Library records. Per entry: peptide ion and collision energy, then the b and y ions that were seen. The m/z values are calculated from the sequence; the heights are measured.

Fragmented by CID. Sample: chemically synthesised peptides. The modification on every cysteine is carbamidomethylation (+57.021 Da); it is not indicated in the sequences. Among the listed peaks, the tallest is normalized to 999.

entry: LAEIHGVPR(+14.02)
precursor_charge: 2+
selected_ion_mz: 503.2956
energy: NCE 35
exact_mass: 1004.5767
mz: [442.277, 579.336, 564.314, 314.171, 290.172, 346.714, 286.187, 411.235, 720.404, 446.754, 189.135, 692.420, 185.128, 427.255, 385.256, 821.463, 621.336, 817.457, 360.706, 282.661, 892.500]
intensity: [999, 999, 460, 390, 350, 350, 330, 310, 290, 240, 180, 170, 150, 120, 100, 100, 80, 70, 20, 10, 10]
label: ["y4", "y5", "b5", "b3", "y5²⁺", "y6²⁺", "y2", "y7²⁺", "b7", "y8²⁺", "y1", "y6", "b2", "b4", "y3", "y7", "b6", "b8", "b7²⁺", "b5²⁺", "y8"]

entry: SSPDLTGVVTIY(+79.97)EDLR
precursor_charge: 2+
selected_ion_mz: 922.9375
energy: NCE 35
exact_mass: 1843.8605
mz: [989.434, 1088.502, 775.302, 835.905, 1244.592, 856.441, 757.373, 1345.640, 888.386, 1070.573, 1187.571, 879.422, 658.304, 787.379, 601.283, 288.203, 532.273, 622.800, 729.866, 1557.672, 957.489, 1670.756, 500.235, 1313.602, 673.324, 1458.724, 403.230, 387.151, 544.755, 594.289, 1442.645]
intensity: [999, 869, 849, 729, 490, 450, 330, 300, 210, 210, 150, 130, 110, 100, 90, 80, 80, 80, 70, 70, 60, 60, 50, 50, 40, 40, 30, 20, 20, 20, 20]
label: ["y7", "y8", "y5", "y14²⁺", "y10", "b9", "b8", "y11", "y6", "b11", "y9", "y15²⁺", "b7", "y13²⁺", "b6", "y2", "y4", "y10²⁺", "y12²⁺", "b14", "b10", "b15", "b5", "b12", "y11²⁺", "y12", "y3", "b4", "y8²⁺", "y9²⁺", "b13"]

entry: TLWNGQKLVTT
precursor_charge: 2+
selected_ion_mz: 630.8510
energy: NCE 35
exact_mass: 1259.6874
mz: [572.283, 515.261, 571.322, 1040.589, 221.113, 523.785, 520.798, 471.264, 941.520, 215.139, 700.341, 433.266, 746.441, 828.436, 860.484, 1046.563, 401.218, 1141.636, 561.361]
intensity: [999, 918, 795, 612, 224, 224, 204, 122, 122, 82, 82, 61, 61, 61, 61, 61, 41, 41, 20]
label: ["b5", "b4", "b10²⁺", "b9", "y2", "y9²⁺", "b9²⁺", "b8²⁺", "b8", "b2", "b6", "y4", "y7", "b7", "y8", "y9", "b3", "b10", "y5"]

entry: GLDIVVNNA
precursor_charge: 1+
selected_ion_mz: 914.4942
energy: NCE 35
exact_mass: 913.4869
mz: [825.446, 597.361, 711.404, 498.292, 417.209, 516.278, 857.473, 629.362, 744.389, 399.224, 286.140, 318.141]
intensity: [999, 808, 438, 404, 202, 191, 191, 101, 101, 67, 56, 22]
label: ["b8", "b6", "b7", "b5", "y4", "y5", "y8", "y6", "y7", "b4", "b3", "y3"]